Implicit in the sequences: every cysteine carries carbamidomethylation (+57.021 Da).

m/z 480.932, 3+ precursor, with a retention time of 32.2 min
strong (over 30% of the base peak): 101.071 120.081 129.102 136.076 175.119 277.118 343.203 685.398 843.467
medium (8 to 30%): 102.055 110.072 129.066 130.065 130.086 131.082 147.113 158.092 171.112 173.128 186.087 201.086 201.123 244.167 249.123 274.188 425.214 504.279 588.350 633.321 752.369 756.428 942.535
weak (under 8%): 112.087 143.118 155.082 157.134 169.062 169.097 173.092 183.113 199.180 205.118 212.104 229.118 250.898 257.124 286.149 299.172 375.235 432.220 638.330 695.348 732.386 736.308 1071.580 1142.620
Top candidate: LGQAEVSAPGKEVR, probability 99%
Theoretical neutral mass: 1439.7732 Da
Matched intensity: 58%
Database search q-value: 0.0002
Observed mass: 1439.774 Da
Residues whose order the peaks leave open: L1-G2, G10-E12
Fragment matches: 175.119 (y1), 274.188 (y2), 588.350 (y5), 685.398 (y6), 343.203 (y6(2+)), 756.428 (y7), 843.467 (y8), 942.535 (y9), 1071.580 (y10), 1142.620 (y11), 171.112 (b2), 299.172 (b3), 158.092 (y1-NH3), 143.118 (a2), 155.082 (internal PG), 169.097 (internal AP), 173.092 (internal AE-CO), 186.087 (internal GQ), 201.086 (internal AE), 201.123 (internal EV-CO), 229.118 (internal EV), 257.124 (internal GQA), 101.071 (immonium Q), 102.055 (immonium E), 112.087 (immonium R-NH3)

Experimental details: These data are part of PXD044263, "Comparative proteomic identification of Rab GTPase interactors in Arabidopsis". The sample was sourced from Arabidopsis thaliana. For digestion, trypsin was used. MS used: Q Exactive.